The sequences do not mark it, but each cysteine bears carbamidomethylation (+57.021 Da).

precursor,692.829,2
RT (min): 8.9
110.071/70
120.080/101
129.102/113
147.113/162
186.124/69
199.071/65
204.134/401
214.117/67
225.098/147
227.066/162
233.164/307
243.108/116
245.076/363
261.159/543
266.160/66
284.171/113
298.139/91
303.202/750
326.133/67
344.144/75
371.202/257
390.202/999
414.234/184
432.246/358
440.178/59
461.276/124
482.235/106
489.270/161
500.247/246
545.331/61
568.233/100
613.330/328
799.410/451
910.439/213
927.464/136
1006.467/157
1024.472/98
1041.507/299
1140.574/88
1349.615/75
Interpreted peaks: 147.11 -> y1 +K | 284.17 -> y2 +H | 371.20 -> y3 +S | 500.25 -> y4 +E | 613.33 -> y5 +L | 799.41 -> y6 +W | 927.46 -> y7 +Q | 1041.51 -> y8 +N | 1140.57 -> y9 +V | 245.08 -> b2 +ED | 344.14 -> b3 +V | 129.10 -> y1-H2O | 266.16 -> y2-H2O | 482.24 -> y4-H2O | 910.44 -> y7-NH3 | 1024.47 -> y8-NH3 | 227.07 -> b2-H2O | 326.13 -> b3-H2O | 440.18 -> b4-H2O | 568.23 -> b5-H2O | 186.12 -> internal VN-CO | 214.12 -> internal VN | 225.10 -> internal SH | 243.11 -> internal NQ | 110.07 -> imm. H
Best candidate: EDVNQWLESHK
Match confidence: 99%
PTMs: none
Formula: C60H89N17O21
Backbone bonds with an ion: 9 of 10
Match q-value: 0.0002
Observed mass: 1383.643 Da
Order not fixed by the main ion series: E1-D2

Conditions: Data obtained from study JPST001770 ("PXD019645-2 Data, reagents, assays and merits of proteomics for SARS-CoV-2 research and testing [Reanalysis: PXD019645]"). The protease used was trypsin. Acquisition instrument: Orbitrap Fusion Lumos.